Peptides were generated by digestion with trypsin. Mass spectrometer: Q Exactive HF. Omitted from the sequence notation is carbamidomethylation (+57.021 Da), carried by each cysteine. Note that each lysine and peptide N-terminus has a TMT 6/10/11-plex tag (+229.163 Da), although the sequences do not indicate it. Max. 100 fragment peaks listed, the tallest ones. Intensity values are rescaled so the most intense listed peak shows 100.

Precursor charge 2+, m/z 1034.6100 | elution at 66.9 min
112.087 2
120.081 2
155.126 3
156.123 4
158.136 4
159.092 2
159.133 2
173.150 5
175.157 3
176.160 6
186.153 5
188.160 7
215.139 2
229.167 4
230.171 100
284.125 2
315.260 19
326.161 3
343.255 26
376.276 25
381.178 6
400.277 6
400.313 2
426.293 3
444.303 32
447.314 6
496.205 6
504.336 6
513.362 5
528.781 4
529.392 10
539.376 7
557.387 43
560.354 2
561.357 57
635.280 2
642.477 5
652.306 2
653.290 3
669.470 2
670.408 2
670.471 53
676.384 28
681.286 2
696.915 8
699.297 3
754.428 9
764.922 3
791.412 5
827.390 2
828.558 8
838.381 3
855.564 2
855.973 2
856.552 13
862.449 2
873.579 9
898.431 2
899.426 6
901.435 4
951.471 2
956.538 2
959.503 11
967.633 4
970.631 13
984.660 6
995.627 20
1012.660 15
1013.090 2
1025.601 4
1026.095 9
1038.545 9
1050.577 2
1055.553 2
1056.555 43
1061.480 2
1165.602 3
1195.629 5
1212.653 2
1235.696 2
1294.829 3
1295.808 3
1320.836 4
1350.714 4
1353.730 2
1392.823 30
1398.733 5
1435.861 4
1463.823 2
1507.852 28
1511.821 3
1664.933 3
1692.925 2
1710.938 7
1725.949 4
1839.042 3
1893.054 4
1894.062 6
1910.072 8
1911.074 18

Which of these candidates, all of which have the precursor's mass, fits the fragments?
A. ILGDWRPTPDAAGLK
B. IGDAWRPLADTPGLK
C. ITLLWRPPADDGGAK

C

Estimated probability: 0.99
Interpreted peaks:
112.087: Imm-R-NH3
159.092: Imm-W
215.139: internal TL
230.171: tag ion
284.125: internal PAD
315.260: a1
343.255: b1
376.276: y1
381.178: internal PPAD
426.293: b2-H2O
444.303: b2
447.314: y2
496.205: internal PPADD
504.336: y3
528.781: y9²⁺
529.392: a3
539.376: b3-H2O
557.387: b3
561.357: y4
642.477: a4
670.471: b4
676.384: y5
696.915: b10²⁺
754.428: b11²⁺
791.412: y6
828.558: a5
856.552: b5
862.449: y7
959.503: y8
984.660: a6
995.627: b6-NH3
1012.660: b6
1025.601: precursor-H2O²⁺
1026.095: precursor-NH3²⁺
1038.545: y9-H2O
1056.555: y9
1195.629: y10-NH3
1212.653: y10
1392.823: b10
1398.733: y11
1507.852: b11
1511.821: y12
1664.933: a14
1692.925: b14
1725.949: y14